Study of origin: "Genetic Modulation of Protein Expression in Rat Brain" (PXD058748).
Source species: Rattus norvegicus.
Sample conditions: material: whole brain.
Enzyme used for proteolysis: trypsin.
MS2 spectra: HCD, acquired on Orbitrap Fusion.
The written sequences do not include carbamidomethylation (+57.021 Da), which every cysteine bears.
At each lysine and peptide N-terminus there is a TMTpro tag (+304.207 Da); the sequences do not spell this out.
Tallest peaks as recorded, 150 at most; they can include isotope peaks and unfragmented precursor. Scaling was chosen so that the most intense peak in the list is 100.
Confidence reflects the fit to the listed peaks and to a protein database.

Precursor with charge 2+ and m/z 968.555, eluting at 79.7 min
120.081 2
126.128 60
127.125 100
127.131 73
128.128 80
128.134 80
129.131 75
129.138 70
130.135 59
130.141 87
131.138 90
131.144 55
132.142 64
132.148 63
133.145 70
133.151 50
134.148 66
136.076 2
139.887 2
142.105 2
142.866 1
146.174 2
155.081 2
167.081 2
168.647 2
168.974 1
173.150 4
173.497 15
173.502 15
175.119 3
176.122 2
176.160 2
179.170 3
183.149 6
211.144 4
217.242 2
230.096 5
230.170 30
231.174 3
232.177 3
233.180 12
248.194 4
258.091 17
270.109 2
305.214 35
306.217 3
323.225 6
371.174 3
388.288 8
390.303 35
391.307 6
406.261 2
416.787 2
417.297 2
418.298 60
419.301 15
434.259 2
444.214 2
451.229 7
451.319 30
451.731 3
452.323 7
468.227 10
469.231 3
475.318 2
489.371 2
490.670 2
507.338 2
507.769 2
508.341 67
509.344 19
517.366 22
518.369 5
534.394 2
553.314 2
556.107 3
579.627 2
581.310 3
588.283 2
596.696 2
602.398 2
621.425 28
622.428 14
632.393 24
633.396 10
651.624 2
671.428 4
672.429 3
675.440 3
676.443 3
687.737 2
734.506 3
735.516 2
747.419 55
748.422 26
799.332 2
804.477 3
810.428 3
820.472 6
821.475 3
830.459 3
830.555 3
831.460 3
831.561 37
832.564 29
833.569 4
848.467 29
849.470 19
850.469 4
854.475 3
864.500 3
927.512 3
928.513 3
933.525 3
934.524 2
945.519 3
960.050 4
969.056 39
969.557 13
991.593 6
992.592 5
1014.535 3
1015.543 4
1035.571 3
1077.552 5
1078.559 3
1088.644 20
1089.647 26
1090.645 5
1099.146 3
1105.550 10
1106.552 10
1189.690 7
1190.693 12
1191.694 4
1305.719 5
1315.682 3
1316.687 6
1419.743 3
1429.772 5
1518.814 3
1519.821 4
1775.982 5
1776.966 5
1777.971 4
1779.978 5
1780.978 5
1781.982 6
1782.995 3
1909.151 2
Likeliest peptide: IVDDTPCPLLGK [99%]
Calculated mass: 1935.0996 Da
Intensity explained: 84%
Bond coverage: 11 of 11
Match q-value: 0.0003
Neutral mass: 1935.095 Da
Residues the ladder does not order: none
Annotated peaks:
- 127.125: reporter ion
- 131.138: reporter ion
- 130.141: reporter ion
- 128.128: reporter ion
- 128.134: reporter ion
- 129.131: reporter ion
- 127.131: reporter ion
- 129.138: reporter ion
- 133.145: reporter ion
- 508.341: y2
- 134.148: reporter ion
- 132.142: reporter ion
- 132.148: reporter ion
- 418.298: b1
- 126.128: reporter ion
- 130.135: reporter ion
- 747.419: b4
- 131.144: reporter ion
- 133.151: reporter ion
- 831.561: y5
- 390.303: a1
- 305.214: tag ion
- 451.319: y1
- 848.467: b5
- 832.564: y5 isotope
- 621.425: y3
- 748.422: b4 isotope
- 1089.647: y7 isotope
- 632.393: b3
- 517.366: b2
- 1088.644: y7
- 509.344: y2 isotope
- 849.470: b5 isotope
- 258.091: int(PC)
- 419.301: b1 isotope
- 622.428: y3 isotope
- 633.396: b3 isotope
- 468.227: int(PCPL)
- 1105.550: b7
- 1106.552: b7 isotope
- 452.323: y1 isotope
- 1189.690: y8
- 391.307: a1 isotope
- 991.593: y6
- 183.149: int(PL-CO)
- 820.472: a5
- 1090.645: y7 2nd isotope
- 992.592: y6 isotope
- 230.096: int(PC-CO)
- 518.369: b2 isotope
- 1077.552: a7
- 211.144: int(PL)
- 850.469: b5 2nd isotope
- 1519.821: y11 isotope
- 833.569: y5 2nd isotope
- 960.050: precursor-NH3++
- 371.174: int(CPL)
- 1078.559: a7 isotope
- 927.512: b6-H2O
- 830.459: b5-H2O
- 734.506: y4
- 1315.682: b9
- 928.513: b6-H2O isotope
- 1518.814: y11
- 945.519: b6
- 581.310: int(PCPLL)
- 469.231: int(PCPL) isotope
- 306.217: tag ion isotope
- 821.475: a5 isotope
- 1419.743: y10
- 735.516: y4 isotope
- 489.371: a2